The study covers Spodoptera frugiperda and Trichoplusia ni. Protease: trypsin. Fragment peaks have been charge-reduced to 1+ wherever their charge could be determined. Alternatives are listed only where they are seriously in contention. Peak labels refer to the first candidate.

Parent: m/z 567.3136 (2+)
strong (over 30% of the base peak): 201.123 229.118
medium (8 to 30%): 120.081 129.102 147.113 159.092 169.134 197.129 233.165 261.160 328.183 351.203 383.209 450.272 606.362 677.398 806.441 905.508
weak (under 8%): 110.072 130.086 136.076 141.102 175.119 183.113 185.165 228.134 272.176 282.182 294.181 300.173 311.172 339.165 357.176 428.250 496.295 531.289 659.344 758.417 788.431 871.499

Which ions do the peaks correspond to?
147.113 = y1 +K; 294.181 = y2 +F; 351.203 = y3 +G; 450.272 = y4 +V; 606.362 = y6 +GV; 677.398 = y7 +A; 806.441 = y8 +E; 905.508 = y9 +V; 229.118 = b2 +DL; 328.183 = b3 +V; 129.102 = y1-H2O; 130.086 = y1-NH3; 788.431 = y8-H2O; 201.123 = a2; 228.134 = AGV internal; 357.176 = VEAG internal; 120.081 = Imm-F

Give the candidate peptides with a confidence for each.
DLVEAGVVGFK
Reliability: secure

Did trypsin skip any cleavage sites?
Count: 0.

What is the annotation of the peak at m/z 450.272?
The ion y4 accounts for m/z 450.272: the last 4 residues (VGFK), charge 1+.

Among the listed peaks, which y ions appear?
y1, y2, y3, y4, y6, y7, y8 and y9.